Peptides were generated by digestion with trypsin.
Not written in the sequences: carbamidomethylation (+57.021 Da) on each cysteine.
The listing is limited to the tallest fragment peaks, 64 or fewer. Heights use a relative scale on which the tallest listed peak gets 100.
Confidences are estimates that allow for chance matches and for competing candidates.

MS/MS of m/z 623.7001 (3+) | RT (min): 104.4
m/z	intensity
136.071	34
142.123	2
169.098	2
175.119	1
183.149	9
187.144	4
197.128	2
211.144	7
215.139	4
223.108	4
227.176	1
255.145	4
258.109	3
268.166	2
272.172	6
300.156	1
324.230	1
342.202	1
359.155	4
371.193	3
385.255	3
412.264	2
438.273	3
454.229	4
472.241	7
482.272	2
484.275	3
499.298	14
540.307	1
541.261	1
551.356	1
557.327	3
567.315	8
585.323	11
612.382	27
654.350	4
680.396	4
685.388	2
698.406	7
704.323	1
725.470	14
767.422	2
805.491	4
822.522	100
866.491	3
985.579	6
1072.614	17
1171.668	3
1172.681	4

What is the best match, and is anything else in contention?
- LTAADILVSYPLLNLPR (99%)

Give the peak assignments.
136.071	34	?
142.123	2	?
169.098	2	?
175.119	1	y1
183.149	9	internal PL-CO
187.144	4	a2
197.128	2	b2-H2O
211.144	7	internal PL
215.139	4	b2
223.108	4	?
227.176	1	internal IL
255.145	4	y2-NH3
258.109	3	internal AAD
268.166	2	b3-H2O
272.172	6	y2
300.156	1	internal ADI
324.230	1	internal PLL
342.202	1	internal DIL
359.155	4	internal TAAD
371.193	3	internal AADI
385.255	3	y3
412.264	2	?
438.273	3	internal PLLN
454.229	4	b5-H2O
472.241	7	b5
482.272	2	y4-NH3
484.275	3	?
499.298	14	y4
540.307	1	?
541.261	1	?
551.356	1	internal PLLNL
557.327	3	a6
567.315	8	b6-H2O
585.323	11	b6
612.382	27	y5
654.350	4	?
680.396	4	b7-H2O
685.388	2	?
698.406	7	b7
704.323	1	?
725.470	14	y6
767.422	2	?
805.491	4	y7-NH3
822.522	100	y7
866.491	3	b9-H2O
985.579	6	y8
1072.614	17	y9
1171.668	3	?
1172.681	4	?

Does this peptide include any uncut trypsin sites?
Zero.

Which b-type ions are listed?
b2, b5, b6 and b7.

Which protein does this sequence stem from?
Glutathione S-transferase (SMACR_02072, A0A8S8ZVH0), residues 197 to 213.